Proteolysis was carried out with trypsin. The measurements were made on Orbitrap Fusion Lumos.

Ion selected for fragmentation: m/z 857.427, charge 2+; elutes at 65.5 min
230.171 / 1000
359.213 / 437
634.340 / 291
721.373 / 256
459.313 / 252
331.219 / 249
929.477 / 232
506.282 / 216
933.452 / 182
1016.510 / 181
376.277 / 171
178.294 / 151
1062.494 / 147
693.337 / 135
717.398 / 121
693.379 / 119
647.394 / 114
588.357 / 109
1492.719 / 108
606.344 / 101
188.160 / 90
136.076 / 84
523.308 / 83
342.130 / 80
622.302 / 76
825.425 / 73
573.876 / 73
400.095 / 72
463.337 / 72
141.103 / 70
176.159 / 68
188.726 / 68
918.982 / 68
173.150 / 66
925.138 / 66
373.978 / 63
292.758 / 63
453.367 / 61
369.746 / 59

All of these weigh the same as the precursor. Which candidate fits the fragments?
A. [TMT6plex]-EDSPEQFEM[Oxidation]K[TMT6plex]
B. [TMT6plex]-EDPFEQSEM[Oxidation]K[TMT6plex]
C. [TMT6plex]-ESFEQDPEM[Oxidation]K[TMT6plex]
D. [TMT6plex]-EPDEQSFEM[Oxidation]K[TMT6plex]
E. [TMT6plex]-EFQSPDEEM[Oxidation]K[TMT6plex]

Candidate E: [TMT6plex]-EFQSPDEEM[Oxidation]K[TMT6plex]. Matched b and y ions: 4 for A, 4 for B, 4 for C, 4 for D and 8 for E.

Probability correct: 0.99
Fragment matches:
- 376.277: y1
- 523.308: y2
- 359.213: b1
- 506.282: b2
- 634.340: b3
- 721.373: b4
- 933.452: b6
- 1062.494: b7
- 459.313: y2-CH4SO
- 588.357: y3-CH4SO
- 717.398: y4-CH4SO
- 929.477: y6-CH4SO
- 1016.510: y7-CH4SO
- 331.219: a1
- 606.344: a3
- 693.379: a4
- 825.425: precursor-CH4SO^2
- 342.130: internal PDE
- 230.171: tag ion